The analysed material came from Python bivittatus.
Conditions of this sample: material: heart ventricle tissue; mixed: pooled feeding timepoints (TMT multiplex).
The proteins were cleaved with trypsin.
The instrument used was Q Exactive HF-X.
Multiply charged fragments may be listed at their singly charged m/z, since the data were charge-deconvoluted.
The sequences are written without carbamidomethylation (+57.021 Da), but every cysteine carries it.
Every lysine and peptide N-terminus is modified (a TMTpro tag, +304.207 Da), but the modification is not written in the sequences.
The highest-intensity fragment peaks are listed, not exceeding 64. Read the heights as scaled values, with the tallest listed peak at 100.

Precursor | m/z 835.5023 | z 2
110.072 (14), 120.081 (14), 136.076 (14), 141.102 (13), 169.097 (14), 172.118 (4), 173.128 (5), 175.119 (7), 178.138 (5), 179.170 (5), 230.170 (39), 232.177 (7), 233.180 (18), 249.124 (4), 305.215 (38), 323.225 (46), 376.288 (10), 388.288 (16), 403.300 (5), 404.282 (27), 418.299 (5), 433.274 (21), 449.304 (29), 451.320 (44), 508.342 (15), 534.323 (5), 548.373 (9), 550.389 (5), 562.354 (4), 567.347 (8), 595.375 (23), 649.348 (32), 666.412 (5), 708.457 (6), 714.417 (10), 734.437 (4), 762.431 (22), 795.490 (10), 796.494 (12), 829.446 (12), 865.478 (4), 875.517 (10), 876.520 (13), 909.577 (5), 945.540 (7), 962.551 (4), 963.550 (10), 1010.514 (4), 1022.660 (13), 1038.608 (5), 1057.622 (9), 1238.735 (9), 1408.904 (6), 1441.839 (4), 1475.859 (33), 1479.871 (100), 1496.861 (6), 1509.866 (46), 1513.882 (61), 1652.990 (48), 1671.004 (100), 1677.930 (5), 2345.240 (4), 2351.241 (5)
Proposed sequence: QTDLLSLSGK
Reliability: confident, 99%
Chemical formula: C61[13C]14H130N14[15N]4O23
Calculated mass: 1668.9907 Da
Matched intensity: 22%
Taxon: Python bivittatus
Stretches of unproven order: none
Fragment assignments: 305.215 = intact tag | 433.274 = b1 | 451.320 = y1 | 508.342 = y2 | 534.323 = b2 | 595.375 = y3 | 649.348 = b3 | 708.457 = y4 | 734.437 = a4 | 762.431 = b4 | 795.490 = y5 | 875.517 = b5 | 962.551 = b6 | 1057.622 = b7-H2O